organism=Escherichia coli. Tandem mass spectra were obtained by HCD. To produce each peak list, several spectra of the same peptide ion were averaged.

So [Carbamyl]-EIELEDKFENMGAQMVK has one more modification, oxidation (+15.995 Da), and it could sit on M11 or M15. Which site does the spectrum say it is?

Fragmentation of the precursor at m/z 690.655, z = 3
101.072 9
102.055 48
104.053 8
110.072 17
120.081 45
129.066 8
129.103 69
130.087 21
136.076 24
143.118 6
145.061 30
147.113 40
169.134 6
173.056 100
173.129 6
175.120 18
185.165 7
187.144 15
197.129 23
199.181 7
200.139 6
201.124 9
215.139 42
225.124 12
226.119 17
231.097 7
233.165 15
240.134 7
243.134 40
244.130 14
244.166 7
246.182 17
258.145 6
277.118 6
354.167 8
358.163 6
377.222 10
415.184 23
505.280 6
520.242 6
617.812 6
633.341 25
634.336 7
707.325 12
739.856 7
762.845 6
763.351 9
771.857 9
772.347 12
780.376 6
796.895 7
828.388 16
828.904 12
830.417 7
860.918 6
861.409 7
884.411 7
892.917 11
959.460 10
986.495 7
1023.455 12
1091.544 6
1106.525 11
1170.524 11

The modification is on M11: [Carbamyl]-EIELEDKFENM[Oxidation]GAQMVK. Ion evidence (y3+ at 377.222, y4+ at 505.280 and y6+ at 633.341) fits M11, not M15.

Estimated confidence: firm
Assignments:
101.072,imm Q
102.055,imm E
104.053,imm M
120.081,imm F
129.066,internal-GA
129.103,y1-H2O+
130.087,y1-NH3+
145.061,a1+
147.113,y1+
173.056,b1+
215.139,internal-IE-CO
225.124,internal-IE-H2O
243.134,internal-IE
244.130,internal-DK
246.182,y2+
258.145,a2+
277.118,internal-FE
358.163,internal-LED
377.222,y3+
415.184,b3+
505.280,y4+
520.242,internal-EDKF
633.341,y6+
634.336,y6+ 13C
707.325,y12++
739.856,y13-CH4SO++
762.845,y13-H2O++
763.351,y7-NH3+
771.857,y13++
772.347,b6+
780.376,y7+
828.388,y14++
828.904,y14++ 13C
830.417,y8-CH4SO+
860.918,y15-CH4SO++
861.409,y15-CH4SO++ 13C
884.411,y15-NH3++
892.917,y15++
959.460,y9-CH4SO+
1023.455,y9+
1106.525,y10-CH4SO+
1170.524,y10+